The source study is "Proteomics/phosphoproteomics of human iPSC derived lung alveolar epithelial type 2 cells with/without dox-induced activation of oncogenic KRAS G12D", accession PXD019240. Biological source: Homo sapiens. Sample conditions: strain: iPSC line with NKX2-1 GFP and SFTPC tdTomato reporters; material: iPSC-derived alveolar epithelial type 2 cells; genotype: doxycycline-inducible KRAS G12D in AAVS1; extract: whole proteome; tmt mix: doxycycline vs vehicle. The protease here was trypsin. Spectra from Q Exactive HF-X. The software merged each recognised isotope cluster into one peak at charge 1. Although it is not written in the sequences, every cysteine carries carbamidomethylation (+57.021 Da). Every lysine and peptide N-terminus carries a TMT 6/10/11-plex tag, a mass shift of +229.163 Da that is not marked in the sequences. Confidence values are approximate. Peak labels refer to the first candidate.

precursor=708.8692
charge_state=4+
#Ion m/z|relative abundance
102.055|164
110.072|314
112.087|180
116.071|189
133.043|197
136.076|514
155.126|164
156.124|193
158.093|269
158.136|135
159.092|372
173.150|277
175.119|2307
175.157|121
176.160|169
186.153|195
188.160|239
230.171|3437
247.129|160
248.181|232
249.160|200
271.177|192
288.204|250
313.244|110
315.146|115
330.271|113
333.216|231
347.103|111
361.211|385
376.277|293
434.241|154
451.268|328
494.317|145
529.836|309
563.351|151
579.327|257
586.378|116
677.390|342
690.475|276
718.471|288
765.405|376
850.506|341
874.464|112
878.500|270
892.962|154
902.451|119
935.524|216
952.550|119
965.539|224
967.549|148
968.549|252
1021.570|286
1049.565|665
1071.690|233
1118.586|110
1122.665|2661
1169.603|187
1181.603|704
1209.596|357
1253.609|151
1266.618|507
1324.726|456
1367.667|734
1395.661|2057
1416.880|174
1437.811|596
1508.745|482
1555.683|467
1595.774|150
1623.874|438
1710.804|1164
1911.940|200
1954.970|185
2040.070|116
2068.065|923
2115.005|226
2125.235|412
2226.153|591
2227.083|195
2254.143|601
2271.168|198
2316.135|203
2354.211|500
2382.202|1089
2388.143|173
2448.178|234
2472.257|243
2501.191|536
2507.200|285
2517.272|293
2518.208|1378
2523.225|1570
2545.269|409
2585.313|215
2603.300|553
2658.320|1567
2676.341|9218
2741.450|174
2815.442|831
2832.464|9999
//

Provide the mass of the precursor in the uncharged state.
2831.448 Da; that is (m/z − 1.00728) times 4.

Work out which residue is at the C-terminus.
That is arginine (R).

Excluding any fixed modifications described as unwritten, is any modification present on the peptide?
None.

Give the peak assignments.
175.119 is y1 | 288.204 is y2 | 451.268 is y3 | 579.327 is y4 | 765.405 is y5 | 1122.665 is y6 | 1324.726 is y8 | 1437.811 is y9 | 1623.874 is y11 | 1954.970 is y14 | 2115.005 is y15 | 2472.257 is y16 | 361.211 is b1 | 718.471 is b2 | 878.500 is b3 | 935.524 is b4 | 1049.565 is b5 | 1209.596 is b6 | 1266.618 is b7 | 1395.661 is b8 | 1508.745 is b9 | 1595.774 is b10 | 1710.804 is b11 | 2068.065 is b12 | 2254.143 is b13 | 2382.202 is b14 | 2545.269 is b15 | 158.093 is y1-NH3 | 271.177 is y2-NH3 | 434.241 is y3-NH3 | 333.216 is a1 | 690.475 is a2 | 850.506 is a3 | 1021.570 is a5 | 1181.603 is a6 | 1367.667 is a8 | 2040.070 is a12 | 2226.153 is a13 | 2354.211 is a14 | 2517.272 is a15 | 2832.464 is precursor | 347.103 is int. CGE | 102.055 is imm(E) | 112.087 is imm(R-NH3) | 133.043 is imm(C(cam)) | 136.076 is imm(Y) | 159.092 is imm(W) | 230.171 is cleaved tag

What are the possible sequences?
MKCGNCGEISDKWQYIR
Confidence in the match: 99%

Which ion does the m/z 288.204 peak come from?
Identity of m/z 288.204: y2 - the last 2 residues (IR), charge 1+.